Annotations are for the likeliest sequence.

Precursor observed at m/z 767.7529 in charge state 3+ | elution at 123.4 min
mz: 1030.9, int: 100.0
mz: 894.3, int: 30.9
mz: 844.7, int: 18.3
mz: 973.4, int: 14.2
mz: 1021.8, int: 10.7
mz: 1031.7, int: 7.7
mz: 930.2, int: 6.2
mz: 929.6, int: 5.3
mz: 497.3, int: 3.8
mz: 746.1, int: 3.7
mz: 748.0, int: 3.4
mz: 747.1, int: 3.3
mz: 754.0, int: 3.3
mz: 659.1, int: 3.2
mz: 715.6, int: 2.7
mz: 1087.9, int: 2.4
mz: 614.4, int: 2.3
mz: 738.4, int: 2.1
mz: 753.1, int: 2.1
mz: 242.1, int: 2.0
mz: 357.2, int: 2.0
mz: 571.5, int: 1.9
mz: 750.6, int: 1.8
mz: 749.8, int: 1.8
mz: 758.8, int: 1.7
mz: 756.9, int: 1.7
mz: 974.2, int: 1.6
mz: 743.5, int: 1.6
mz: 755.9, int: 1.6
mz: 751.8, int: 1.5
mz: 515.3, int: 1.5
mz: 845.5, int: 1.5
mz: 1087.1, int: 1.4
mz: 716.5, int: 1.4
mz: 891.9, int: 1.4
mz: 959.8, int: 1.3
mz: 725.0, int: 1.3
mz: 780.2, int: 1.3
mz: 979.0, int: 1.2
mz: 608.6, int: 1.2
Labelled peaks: 659.1 y12++ | 715.6 y13++ +L | 844.7 y15++ +EE | 894.3 y16++ +V | 929.6 y17++ +A | 973.4 y18++ +S | 1030.9 y19++ +D | 614.4 b6 | 1021.8 y19-H2O++ | 497.3 b5-H2O
Rank 1: [+57.0215]-AIDSAVEELTFIAGQKPVVTR - probable
Mods: carbamidomethylation on the N-terminus
Calculated monoisotopic mass: 2300.2376 Da
Precursor error: -0.3 ppm
Bonds covered: 7 of 20
Stretches of unproven order: A1-I2, T10-R21

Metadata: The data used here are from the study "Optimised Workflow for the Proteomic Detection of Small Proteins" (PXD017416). The biological source of the sample is Bacillus subtilis subsp. subtilis str. 168. Experimental condition: strain: 168 trp+; material: cells; extract: Lys-C digest; method: LTQ Orbitrap Elite, CID. Ions fragmented via CID. The fragment scans are low resolution (about ±0.5 m/z).